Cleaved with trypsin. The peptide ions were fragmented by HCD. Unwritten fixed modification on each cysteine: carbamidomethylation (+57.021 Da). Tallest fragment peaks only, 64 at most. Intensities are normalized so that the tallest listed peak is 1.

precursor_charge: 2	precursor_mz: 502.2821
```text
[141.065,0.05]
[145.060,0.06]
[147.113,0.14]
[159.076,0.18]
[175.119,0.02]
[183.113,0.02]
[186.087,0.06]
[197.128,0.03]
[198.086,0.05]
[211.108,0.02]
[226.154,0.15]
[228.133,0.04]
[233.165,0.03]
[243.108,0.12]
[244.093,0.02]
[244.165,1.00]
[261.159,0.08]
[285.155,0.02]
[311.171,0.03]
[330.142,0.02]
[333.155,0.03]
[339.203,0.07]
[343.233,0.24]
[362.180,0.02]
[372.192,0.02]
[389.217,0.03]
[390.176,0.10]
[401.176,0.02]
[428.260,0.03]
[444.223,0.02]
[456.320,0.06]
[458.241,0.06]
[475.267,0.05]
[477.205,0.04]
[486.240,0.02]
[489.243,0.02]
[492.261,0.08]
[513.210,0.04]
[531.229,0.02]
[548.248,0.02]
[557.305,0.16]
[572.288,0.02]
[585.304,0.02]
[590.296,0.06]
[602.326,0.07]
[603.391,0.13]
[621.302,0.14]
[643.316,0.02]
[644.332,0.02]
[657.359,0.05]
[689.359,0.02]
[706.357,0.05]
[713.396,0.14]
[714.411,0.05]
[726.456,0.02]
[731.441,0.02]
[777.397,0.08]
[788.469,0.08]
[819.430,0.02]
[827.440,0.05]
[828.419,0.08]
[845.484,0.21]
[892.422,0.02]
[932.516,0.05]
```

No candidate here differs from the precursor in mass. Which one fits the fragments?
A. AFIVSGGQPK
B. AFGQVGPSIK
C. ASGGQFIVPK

C; ASGGQFIVPK.

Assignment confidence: 0.99
Fragment annotation:
| m/z | ion |
|---|---|
| 147.113 | y1 +K |
| 244.165 | y2 +P |
| 343.233 | y3 +V |
| 456.320 | y4 +I |
| 603.391 | y5 +F |
| 731.441 | y6 +Q |
| 788.469 | y7 +G |
| 845.484 | y8 +G |
| 932.516 | y9 +S |
| 159.076 | b2 +AS |
| 401.176 | b5 +GGQ |
| 548.248 | b6 +F |
| 226.154 | y2-H2O |
| 714.411 | y6-NH3 |
| 141.065 | b2-H2O |
| 198.086 | b3-H2O |
| 531.229 | b6-NH3 |
| 643.316 | b7-H2O |
| 145.060 | SG internal |
| 186.087 | GQ internal |
| 197.128 | VP internal |
| 233.165 | FI-CO internal |
| 243.108 | GGQ internal |
| 261.159 | FI internal |
| 330.142 | SGGQ internal |
| 333.155 | GQF internal |
| 389.217 | QFI internal |
| 390.176 | GGQF internal |